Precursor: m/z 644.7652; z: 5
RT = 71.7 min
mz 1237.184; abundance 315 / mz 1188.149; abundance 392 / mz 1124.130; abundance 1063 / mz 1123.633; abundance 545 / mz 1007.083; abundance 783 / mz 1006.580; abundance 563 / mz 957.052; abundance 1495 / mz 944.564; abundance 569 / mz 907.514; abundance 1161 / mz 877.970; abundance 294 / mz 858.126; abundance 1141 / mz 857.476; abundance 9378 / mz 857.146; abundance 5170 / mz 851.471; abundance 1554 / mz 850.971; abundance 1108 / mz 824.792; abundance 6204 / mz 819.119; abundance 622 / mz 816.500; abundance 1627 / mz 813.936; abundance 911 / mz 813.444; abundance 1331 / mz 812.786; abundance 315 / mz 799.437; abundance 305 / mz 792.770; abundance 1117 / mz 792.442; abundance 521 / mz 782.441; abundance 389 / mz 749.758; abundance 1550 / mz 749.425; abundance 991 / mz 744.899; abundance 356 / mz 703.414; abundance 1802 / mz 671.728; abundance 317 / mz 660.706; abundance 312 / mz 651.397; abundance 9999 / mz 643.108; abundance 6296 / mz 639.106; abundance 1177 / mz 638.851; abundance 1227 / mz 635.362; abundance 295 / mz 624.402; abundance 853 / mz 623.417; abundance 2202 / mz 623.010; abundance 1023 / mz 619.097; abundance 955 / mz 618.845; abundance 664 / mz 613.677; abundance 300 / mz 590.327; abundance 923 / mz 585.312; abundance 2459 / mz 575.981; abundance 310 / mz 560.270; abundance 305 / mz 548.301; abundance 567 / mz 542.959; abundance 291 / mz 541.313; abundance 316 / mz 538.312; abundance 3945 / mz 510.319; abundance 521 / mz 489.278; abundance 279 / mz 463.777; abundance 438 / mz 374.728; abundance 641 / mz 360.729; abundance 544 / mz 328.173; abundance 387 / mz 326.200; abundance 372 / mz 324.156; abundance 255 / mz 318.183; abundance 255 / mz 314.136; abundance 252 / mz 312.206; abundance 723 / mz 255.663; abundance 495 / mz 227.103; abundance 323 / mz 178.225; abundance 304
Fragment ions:
- 489.278: y4
- 590.327: y5 +T
- 703.414: y6 +L
- 816.500: y7 +I
- 944.564: y8 +Q
- 541.313: y9 2+ +H
- 782.441: y13 2+
- 850.971: y14 2+ +H
- 907.514: y15 2+ +L
- 957.052: y16 2+ +V
- 1006.580: y17 2+ +V
- 1123.633: y19 2+ +SF
- 749.425: y19 3+
- 1188.149: y20 2+ +E
- 792.442: y20 3+
- 824.792: y21 3+ +P
- 857.146: y22 3+ +P
- 328.173: b3 +NRG
- 538.312: b5 +PI
- 651.397: b6 +L
- 326.200: b6 2+
- 374.728: b7 2+ +P
- 463.777: y8-H2O 2+
- 510.319: a5
- 227.103: int PE
- 314.136: int PES
- 324.156: int PPE
- 560.270: int PESFV
- 749.758: y19 3+ 13C
- 792.770: y20 3+ 13C
- 851.471: y14 2+ 13C
- 857.476: y22 3+ 13C
- 1007.083: y17 2+ 13C
- 1124.130: y19 2+ 13C
Candidate: NRGPILPPESFVVLHRPTQHQILTNLSR
Chance of being right: 99%
Modifications: none
Formula: C144H235N45O39
Precursor error: +3.3 ppm
Explained intensity: 68%
Bond coverage: 17 of 27
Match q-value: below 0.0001

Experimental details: Digest: trypsin. Fragmentation was carried out by HCD, with Orbitrap Fusion Lumos as the instrument.